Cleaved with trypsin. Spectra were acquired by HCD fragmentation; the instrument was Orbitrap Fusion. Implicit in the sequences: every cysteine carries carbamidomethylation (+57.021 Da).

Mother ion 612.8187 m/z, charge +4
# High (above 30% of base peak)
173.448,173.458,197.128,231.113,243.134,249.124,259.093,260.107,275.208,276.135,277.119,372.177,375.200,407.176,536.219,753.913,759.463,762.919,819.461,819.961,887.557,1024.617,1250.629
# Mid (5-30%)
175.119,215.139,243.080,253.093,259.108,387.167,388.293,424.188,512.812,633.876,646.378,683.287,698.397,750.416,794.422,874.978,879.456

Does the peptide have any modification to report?
No modification to report.

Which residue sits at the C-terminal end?
K (lysine).

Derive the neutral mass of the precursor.
M = (m/z − 1.00728) × 4 = 2447.246 Da.

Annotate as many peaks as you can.
260.11 b2
536.22 b4
277.12 internal FE
762.92 y12(2+)
249.12 internal FE-CO
276.14 internal QF
407.18 b3
819.96 y13(2+) M+1
819.46 y13(2+)
759.46 y6
753.91 y12-H2O(2+)
243.13 internal IE
372.18 internal IEE
887.56 y7
275.21 y2
1024.62 y8
259.09 internal EE
512.81 y8(2+)
698.40 y11(2+)
683.29 b5
243.08 b2-NH3
424.19 internal FEF
874.98 y14-NH3(2+)
215.14 internal IE-CO
633.88 y10(2+)
646.38 y5
259.11 internal FE-H2O
388.29 y3

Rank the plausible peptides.
MQFEFQIEELEHKIEELKK (prob. 0.99)

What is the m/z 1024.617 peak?
That's y8 at m/z 1024.617, in other words the last 8 residues (HKIEELKK), charge 1+.

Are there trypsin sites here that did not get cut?
Total missed: 2 (after K13 and K18).

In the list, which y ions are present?
y2, y3, y5, y6, y7, y8, y10, y11, y12 and y13.

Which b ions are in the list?
b2, b3, b4 and b5.